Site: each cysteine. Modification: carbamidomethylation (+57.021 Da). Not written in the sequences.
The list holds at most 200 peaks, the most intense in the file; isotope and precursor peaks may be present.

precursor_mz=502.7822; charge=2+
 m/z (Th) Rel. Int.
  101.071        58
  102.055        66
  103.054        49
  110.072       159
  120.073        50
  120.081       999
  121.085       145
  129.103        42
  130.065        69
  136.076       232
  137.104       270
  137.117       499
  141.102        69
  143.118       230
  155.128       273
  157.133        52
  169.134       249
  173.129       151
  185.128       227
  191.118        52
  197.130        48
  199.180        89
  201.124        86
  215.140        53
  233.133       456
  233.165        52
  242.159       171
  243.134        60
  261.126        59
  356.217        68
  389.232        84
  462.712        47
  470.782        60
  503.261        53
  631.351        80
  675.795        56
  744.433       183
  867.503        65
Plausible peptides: {"M[Oxidation]ILELFSK[Label:13C(6)15N(2)]": "very strong"}
Modified residues: oxidation on M1 and a heavy SILAC label on K8
Error: -0.5 ppm
Cleavages seen: 5 of 7
Residues whose order the peaks leave open: M1-I2, E4-L5
Matched peaks:
155.128 y1
242.159 y2
389.232 y3
631.351 y5
744.433 y6
261.126 b2
137.117 y1-H2O
197.130 b2-CH4SO
233.133 a2
470.782 precursor-CH4SO++
215.140 LE-CO internal
243.134 LE internal
356.217 ILE internal
102.055 Imm-E
120.081 Imm-F
121.085 Imm-F M+1

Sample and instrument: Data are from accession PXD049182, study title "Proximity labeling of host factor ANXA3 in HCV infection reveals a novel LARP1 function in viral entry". Protease for the digest: trypsin. Mass spectrometer Q Exactive, fragmentation HCD.